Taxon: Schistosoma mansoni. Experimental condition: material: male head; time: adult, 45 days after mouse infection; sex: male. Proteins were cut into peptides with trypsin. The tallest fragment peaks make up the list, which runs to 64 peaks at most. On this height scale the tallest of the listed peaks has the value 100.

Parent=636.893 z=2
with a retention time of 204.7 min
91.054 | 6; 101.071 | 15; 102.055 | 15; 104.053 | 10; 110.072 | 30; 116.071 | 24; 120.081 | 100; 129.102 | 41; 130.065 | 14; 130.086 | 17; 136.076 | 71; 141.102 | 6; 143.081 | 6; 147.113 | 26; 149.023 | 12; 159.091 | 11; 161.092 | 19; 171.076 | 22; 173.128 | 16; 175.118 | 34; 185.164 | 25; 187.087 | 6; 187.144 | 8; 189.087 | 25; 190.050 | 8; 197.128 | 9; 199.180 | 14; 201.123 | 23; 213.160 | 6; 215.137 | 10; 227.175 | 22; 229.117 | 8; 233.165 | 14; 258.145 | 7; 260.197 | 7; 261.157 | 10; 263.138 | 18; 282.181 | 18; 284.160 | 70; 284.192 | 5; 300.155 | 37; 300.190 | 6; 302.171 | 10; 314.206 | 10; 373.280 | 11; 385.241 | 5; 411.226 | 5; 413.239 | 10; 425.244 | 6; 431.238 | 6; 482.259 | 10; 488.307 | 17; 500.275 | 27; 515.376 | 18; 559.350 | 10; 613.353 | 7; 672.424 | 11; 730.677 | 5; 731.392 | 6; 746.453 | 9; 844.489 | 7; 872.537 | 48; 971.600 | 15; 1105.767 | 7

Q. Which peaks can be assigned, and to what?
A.
- y1, 147.113
- y2, 260.197
- y3, 373.280
- y4, 488.307
- y5, 559.350
- y6, 672.424
- y8, 872.537
- b2, 189.087
- b3, 302.171
- y1-18, 129.102
- y1-17, 130.086
- b2-18, 171.076
- b3-18, 284.160
- a2, 161.092
- internal IVS-18, 282.181
- internal LAD, 300.155
- internal IVS, 300.190
- internal TIV, 314.206
- internal LLAD, 413.239

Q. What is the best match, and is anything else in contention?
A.
  STIVSLLADLLK, 99%